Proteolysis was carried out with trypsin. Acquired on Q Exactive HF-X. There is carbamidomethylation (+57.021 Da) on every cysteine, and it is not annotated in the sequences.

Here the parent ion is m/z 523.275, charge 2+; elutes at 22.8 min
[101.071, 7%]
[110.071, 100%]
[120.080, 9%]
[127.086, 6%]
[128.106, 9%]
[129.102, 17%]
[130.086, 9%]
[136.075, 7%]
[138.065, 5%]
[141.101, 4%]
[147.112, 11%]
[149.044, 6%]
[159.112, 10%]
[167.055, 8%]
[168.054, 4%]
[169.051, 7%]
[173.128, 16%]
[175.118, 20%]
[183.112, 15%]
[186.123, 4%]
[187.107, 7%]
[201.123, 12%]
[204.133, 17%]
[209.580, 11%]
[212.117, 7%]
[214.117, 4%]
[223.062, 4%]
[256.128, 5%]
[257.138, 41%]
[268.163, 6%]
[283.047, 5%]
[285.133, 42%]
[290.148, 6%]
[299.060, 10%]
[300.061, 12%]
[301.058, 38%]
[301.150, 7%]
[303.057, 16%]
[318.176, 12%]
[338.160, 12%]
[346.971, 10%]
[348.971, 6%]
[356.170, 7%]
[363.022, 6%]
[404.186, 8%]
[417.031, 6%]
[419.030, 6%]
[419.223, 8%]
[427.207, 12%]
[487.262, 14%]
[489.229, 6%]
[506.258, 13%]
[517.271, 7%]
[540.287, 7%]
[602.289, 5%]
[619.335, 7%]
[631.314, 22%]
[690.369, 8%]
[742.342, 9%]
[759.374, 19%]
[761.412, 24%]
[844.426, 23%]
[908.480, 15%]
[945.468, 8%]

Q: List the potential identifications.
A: {"HFAALSTNGK": "99%"}

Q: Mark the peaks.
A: 110.071 = imm(H) | 120.080 = imm(F) | 129.102 = y(1)-H2O | 130.086 = y(1)-NH3 | 147.112 = y(1) | 173.128 = LS-CO internal | 183.112 = LS-H2O internal | 186.123 = y(2)-H2O | 187.107 = y(2)-NH3 | 201.123 = LS internal | 204.133 = y(2) | 257.138 = a(2) | 285.133 = b(2) | 290.148 = FAA internal | 301.150 = y(3)-NH3 | 318.176 = y(3) | 338.160 = b(3)-H2O | 356.170 = b(3) | 419.223 = y(4) | 427.207 = b(4) | 489.229 = y(5)-NH3 | 506.258 = y(5) | 540.287 = b(5) | 619.335 = y(6) | 690.369 = y(7) | 761.412 = y(8) | 908.480 = y(9)

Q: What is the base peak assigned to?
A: m/z 110.071, ion imm(H), the immonium ion of histidine.

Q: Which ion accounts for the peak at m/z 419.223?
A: The signal at m/z 419.223 is annotated y(4): the last 4 residues (TNGK), charge 1+.

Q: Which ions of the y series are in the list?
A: y1, y2, y3, y4, y5, y6, y7, y8 and y9.

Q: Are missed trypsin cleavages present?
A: Zero missed sites.